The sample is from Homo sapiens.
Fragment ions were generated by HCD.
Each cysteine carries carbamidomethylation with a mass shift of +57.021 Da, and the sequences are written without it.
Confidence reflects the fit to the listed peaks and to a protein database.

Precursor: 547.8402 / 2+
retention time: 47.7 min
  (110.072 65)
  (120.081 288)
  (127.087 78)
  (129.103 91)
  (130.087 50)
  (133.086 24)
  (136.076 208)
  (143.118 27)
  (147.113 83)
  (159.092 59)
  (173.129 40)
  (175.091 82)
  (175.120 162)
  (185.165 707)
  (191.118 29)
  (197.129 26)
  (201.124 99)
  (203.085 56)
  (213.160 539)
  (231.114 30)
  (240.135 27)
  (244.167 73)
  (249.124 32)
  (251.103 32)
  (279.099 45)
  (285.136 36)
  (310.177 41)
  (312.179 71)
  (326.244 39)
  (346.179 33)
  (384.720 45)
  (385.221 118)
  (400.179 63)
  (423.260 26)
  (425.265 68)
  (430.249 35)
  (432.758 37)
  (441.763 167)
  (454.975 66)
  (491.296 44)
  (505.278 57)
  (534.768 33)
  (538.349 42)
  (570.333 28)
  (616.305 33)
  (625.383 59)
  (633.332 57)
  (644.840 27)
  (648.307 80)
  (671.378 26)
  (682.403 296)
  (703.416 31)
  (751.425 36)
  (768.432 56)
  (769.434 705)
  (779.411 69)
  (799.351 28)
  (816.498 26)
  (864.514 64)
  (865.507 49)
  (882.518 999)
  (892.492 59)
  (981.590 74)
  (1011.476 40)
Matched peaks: y1+ +R = 175.120 | y2+ +H = 312.179 | y3+ +L = 425.265 | y4+ +L = 538.349 | y5+ +S = 625.383 | y6+ +G = 682.403 | y7+ +S = 769.434 | y7++ = 385.221 | y8+ +L = 882.518 | y8++ = 441.763 | y9+ +V = 981.590 | y9++ = 491.296 | b2+ +IV = 213.160 | b3+ +L = 326.244 | y7-H2O+ = 751.425 | y8-H2O+ = 864.514 | y8-H2O++ = 432.758 | a2+ = 185.165 | internal LS-CO = 173.129 | internal LS = 201.124 | immonium H = 110.072
Ranking:
- IVLSGSLLHR, 0.99
Mods: none; Molecular formula: C49H87N15O13; Calculated mass: 1093.6608 Da; Precursor error: +4.6 ppm; Share of listed intensity explained: 65%; Protein: Carbohydrate sulfotransferase 12 (CHST12, Q9NRB3); Location: 183-192; Residues the ladder does not order: none